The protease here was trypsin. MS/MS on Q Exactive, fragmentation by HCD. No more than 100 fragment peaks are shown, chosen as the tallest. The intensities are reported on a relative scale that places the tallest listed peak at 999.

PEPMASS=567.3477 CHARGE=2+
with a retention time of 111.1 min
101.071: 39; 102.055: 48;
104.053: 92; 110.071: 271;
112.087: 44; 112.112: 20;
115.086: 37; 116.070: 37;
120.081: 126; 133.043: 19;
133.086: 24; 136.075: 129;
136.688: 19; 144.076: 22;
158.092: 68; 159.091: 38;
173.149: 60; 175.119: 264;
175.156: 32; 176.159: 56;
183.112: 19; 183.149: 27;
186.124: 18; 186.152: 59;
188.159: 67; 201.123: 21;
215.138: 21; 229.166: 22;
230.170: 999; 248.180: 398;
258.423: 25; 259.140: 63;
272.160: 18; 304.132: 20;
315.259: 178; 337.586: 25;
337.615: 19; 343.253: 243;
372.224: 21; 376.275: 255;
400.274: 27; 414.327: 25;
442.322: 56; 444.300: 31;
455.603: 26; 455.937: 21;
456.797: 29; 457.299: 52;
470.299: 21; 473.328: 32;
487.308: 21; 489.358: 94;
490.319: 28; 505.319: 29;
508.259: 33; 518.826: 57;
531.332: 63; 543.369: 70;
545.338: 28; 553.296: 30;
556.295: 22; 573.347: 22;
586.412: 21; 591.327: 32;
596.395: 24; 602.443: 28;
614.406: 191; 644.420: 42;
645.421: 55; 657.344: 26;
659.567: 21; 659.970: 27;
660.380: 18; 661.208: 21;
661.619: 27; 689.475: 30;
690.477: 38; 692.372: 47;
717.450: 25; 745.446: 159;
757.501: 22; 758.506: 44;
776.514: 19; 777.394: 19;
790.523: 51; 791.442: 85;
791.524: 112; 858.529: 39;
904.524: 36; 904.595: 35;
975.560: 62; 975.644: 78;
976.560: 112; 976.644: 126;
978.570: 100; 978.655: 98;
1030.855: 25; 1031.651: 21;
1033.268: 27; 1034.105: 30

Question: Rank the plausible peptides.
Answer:
* [TMT6plex]-LVTAMLTR | almost certain

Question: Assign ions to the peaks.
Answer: 175.119 -> y1 | 591.327 -> y5 | 692.372 -> y6 | 791.442 -> y7 | 343.253 -> b1 | 442.322 -> b2 | 543.369 -> b3 | 614.406 -> b4 | 745.446 -> b5 | 858.529 -> b6 | 158.092 -> y1-NH3 | 259.140 -> y2-NH3 | 372.224 -> y3-NH3 | 596.395 -> b4-H2O | 315.259 -> a1 | 414.327 -> a2 | 586.412 -> a4 | 717.450 -> a5 | 272.160 -> int(VTA) | 304.132 -> int(TAM) | 104.053 -> immonium M | 112.087 -> immonium R-NH3 | 230.170 -> intact tag

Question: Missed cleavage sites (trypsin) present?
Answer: None.